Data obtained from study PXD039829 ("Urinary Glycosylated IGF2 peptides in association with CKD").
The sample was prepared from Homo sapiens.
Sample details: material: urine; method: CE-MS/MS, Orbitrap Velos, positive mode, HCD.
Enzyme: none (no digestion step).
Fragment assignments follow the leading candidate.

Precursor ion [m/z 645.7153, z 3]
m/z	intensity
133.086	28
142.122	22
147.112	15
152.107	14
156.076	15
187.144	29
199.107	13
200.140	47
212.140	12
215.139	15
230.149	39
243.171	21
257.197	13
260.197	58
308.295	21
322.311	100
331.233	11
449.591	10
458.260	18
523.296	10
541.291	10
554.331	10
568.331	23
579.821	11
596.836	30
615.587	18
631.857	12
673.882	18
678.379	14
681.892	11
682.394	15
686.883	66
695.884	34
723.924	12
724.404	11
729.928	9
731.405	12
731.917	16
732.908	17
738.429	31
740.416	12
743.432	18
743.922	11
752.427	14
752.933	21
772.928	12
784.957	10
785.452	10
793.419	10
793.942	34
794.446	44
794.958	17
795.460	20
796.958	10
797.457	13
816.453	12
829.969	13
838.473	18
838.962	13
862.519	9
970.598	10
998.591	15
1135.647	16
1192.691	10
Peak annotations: 260.197: y2; 331.233: y3; 732.908: y13²⁺; 796.958: y14²⁺; 215.139: b2; 998.591: b8; 1135.647: b9; 568.331: b9²⁺; 596.836: b10²⁺; 695.884: b12²⁺; 752.427: b13²⁺; 838.473: b15²⁺; 243.171: y2-NH3; 724.404: y13-NH3²⁺; 686.883: b12-H2O²⁺; 743.432: b13-H2O²⁺; 743.922: b13-NH3²⁺; 793.942: b14-H2O²⁺; 794.446: b14-NH3²⁺; 829.969: b15-NH3²⁺; 187.144: a2; 970.598: a8; 199.107: PT internal; 200.140: AK internal; 212.140: TK-H2O internal; 230.149: TK internal; 257.197: KK internal; 752.933: b13²⁺ isotope; 797.457: y14²⁺ isotope
Top candidate: LTKKFSRHHGPTITAKL, firm, 99%
Modified residues: none
Calculated mass: 1934.1214 Da
Precursor mass error: +1.4 ppm
Explained intensity: 53%
Bonds covered: 10 of 16
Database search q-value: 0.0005
Protein match: Protein AMBP (AMBP, P02760)
Location: 134-150
Protein's organism: Homo sapiens
Measured neutral mass: 1934.124 Da
Order not fixed by the main ion series: L1-T2, F5-H8, P11-T12, K16-L17